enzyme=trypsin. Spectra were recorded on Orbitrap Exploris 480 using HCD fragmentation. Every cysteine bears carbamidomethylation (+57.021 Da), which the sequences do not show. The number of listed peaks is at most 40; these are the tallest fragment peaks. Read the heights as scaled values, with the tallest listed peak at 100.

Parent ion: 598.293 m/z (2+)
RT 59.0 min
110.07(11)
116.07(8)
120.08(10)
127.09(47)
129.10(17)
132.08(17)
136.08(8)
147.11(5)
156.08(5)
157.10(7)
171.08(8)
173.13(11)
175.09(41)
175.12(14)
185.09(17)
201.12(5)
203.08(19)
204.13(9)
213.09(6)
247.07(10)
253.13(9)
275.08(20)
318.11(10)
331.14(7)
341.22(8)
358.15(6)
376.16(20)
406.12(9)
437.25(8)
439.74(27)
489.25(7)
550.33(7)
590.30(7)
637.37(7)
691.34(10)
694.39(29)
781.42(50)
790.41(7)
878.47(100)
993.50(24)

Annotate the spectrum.
  136.08 imm. Y
  157.10 int PS-CO
  173.13 int SL-CO
  175.09 a2
  175.12 y1
  185.09 int PS
  201.12 int SL
  203.08 b2
  213.09 int DP
  247.07 int MD
  318.11 b3
  437.25 y3
  439.74 y8^2+
  550.33 y4
  637.37 y5
  694.39 y6
  781.42 y7
  878.47 y8
  993.50 y9

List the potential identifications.
AMDPSGSLYVR, 99%

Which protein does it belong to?
Retinol dehydrogenase 8 (RDH8, Q9N126), residues 270 to 280.

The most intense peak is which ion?
Ion: y8. m/z: 878.47. Corresponds to the last 8 residues (PSGSLYVR), charge 1+.